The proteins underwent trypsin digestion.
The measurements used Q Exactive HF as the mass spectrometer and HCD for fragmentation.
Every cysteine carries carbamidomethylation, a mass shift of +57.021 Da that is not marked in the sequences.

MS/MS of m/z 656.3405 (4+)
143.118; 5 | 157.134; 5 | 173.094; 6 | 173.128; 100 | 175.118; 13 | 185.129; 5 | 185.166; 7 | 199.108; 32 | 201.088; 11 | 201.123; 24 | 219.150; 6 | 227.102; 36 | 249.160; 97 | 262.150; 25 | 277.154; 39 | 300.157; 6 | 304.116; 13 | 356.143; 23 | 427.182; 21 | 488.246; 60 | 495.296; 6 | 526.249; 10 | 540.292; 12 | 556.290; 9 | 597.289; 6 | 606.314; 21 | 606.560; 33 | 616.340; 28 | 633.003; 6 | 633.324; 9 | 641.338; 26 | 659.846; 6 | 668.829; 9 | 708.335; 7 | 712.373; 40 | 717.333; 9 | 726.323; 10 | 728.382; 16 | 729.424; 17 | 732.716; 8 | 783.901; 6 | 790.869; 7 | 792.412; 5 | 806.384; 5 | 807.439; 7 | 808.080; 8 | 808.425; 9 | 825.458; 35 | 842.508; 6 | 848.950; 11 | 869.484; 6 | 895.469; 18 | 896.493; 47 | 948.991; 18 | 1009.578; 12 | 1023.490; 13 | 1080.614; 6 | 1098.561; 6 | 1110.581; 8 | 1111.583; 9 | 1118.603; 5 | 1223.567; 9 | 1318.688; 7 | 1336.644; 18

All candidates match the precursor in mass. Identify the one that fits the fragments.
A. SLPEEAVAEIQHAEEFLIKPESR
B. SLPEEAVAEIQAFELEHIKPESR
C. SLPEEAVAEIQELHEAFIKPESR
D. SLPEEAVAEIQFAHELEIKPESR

(A)
b and y ions matched: 20 for A, 15 for B, 15 for C and 15 for D.

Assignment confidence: 99%
Peak annotations: 173.13 -> a2, 488.25 -> y4, 712.37 -> b19 3+, 606.56 -> y21 4+ isotope, 616.34 -> y5, 262.15 -> y2, 201.12 -> b2, 356.14 -> int. PEE, 606.31 -> y21 4+, 427.18 -> int. PEEA, 948.99 -> y16 2+, 729.42 -> y6, 728.38 -> y12 2+, 175.12 -> y1, 848.95 -> y14 2+, 526.25 -> int. PEEAV, 732.72 -> y19 3+, 808.08 -> y21 3+, 1318.69 -> y11, 659.85 -> y11 2+, 597.29 -> int. PEEAVA, 495.30 -> y8 2+, 842.51 -> y7, 300.16 -> y5-NH3 2+, 1098.56 -> y19 2+, 783.90 -> y13-NH3 2+, 633.00 -> y16 3+, 792.41 -> y13 2+, 1118.60 -> y9